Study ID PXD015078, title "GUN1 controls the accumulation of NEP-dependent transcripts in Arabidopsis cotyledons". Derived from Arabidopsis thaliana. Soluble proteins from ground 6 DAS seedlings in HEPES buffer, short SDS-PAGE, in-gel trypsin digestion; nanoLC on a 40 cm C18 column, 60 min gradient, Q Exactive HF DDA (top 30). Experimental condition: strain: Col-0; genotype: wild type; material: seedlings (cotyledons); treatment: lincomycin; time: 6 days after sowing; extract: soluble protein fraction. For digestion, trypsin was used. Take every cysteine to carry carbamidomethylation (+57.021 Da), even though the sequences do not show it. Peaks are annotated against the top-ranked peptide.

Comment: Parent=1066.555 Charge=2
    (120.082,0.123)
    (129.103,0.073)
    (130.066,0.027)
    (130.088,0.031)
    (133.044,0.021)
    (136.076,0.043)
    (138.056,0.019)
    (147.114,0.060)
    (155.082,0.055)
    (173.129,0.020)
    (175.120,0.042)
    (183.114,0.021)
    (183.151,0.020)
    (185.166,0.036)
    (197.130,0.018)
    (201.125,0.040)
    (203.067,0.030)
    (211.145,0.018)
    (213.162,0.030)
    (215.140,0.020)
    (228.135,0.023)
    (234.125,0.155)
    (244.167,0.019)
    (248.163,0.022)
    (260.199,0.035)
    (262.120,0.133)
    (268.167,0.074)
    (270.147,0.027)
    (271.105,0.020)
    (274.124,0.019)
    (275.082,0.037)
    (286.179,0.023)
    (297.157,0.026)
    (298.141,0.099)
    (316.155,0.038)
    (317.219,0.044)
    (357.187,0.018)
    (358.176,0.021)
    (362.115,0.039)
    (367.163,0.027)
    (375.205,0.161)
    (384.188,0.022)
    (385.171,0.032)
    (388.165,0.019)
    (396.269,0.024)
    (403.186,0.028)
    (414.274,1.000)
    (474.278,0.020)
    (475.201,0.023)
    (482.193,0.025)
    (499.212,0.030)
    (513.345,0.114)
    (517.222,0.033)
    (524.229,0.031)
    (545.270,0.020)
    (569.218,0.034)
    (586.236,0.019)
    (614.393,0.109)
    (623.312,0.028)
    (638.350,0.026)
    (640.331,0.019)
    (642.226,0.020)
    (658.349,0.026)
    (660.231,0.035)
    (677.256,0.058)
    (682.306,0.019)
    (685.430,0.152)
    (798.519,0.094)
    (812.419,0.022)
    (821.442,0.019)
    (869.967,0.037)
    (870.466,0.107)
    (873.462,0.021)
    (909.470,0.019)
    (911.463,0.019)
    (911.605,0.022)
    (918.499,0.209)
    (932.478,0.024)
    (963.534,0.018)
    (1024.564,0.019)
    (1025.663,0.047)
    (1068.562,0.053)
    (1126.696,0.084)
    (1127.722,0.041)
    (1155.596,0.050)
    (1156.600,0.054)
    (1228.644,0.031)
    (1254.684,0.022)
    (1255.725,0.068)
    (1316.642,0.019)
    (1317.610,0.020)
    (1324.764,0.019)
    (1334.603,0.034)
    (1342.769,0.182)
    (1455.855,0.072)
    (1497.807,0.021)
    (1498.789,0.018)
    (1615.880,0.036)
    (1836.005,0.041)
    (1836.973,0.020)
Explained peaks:
y1 +K	147.11
y2 +L	260.20
y3 +G	317.22
y4 +P	414.27
y5 +V	513.35
y6 +T	614.39
y7 +A	685.43
y8 +L	798.52
y9 +L	911.61
y11 +TN	1126.70
y12 +E	1255.73
y13 +S	1342.77
y14 +L	1455.86
y15 +C	1615.88
b2 +DS	203.07
b3 +L	316.16
b4 +S	403.19
b5 +N	517.22
b6 +C	677.26
b12	1334.60
y1-H2O	129.10
y1-NH3	130.09
y13-H2O	1324.76
b3-H2O	298.14
b4-H2O	385.17
b5-H2O	499.21
b6-NH3	660.23
internal-PG	155.08
internal-SL-CO	173.13
internal-SL-H2O	183.11
internal-VP	197.13
internal-SL	201.13
internal-NL	228.14
internal-PGL	268.17
internal-CL	274.12
internal-NC	275.08
internal-LAT	286.18
internal-SNC	362.12
internal-NCL	388.17
internal-LSNC	475.20
immonium C(cam)	133.04
Best candidate: DSLSNCLSETNLLATVPGLK
Reliability: 0.99
Mods: only the fixed ones
Elemental formula: C90H154N24O33S
Matched intensity: 57%
Neutral mass: 2131.095 Da
Order taken from the database: D1-S2, T10-N11